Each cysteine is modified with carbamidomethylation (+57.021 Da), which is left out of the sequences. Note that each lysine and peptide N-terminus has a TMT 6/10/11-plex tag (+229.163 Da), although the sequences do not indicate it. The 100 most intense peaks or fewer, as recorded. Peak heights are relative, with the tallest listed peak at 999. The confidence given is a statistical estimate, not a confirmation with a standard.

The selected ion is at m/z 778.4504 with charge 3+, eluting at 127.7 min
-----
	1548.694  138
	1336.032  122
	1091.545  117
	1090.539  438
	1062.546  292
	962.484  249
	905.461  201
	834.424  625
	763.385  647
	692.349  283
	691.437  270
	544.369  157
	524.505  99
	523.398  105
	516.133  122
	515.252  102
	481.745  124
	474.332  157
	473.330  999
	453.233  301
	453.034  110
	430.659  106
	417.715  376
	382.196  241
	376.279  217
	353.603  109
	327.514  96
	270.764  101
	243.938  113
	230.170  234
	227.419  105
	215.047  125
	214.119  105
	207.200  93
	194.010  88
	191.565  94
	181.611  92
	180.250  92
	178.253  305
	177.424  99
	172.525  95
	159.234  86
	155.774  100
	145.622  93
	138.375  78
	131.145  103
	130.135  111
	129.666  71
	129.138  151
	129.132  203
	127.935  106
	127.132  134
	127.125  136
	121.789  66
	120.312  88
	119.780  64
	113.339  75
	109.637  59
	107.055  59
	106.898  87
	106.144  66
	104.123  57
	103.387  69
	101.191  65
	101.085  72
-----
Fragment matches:
y1 376.279
y2 473.330
y3 544.369
y4 691.437
b4 692.349
b5 763.385
b6 834.424
b7 905.461
b8 962.484
b9 1090.539
a9 1062.546
int. NV 214.119
whole tag 230.170
reporter 127.125
reporter 127.132
reporter 129.132
reporter 129.138
reporter 130.135
reporter 131.145
y2 13C 474.332
b9 13C 1091.545
Proposed peptide: EGEFAAAGQLLLNVFAPK 0.99
Modifications: only the fixed ones
Molecular formula: C103[13C]8H175N23[15N]2O29
Calculated monoisotopic mass: 2332.3197 Da
Error: +4.2 ppm
Bonds covered: 10 of 17
From protein: Efflux transporter, RND family, MFP subunit (Dhaf_4678, B8FXS4)
Species: Desulfitobacterium hafniense

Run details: The sample comes from Desulfitobacterium hafniense DCB-2. Cleavage enzyme: trypsin. Setup: Orbitrap Fusion Lumos, HCD.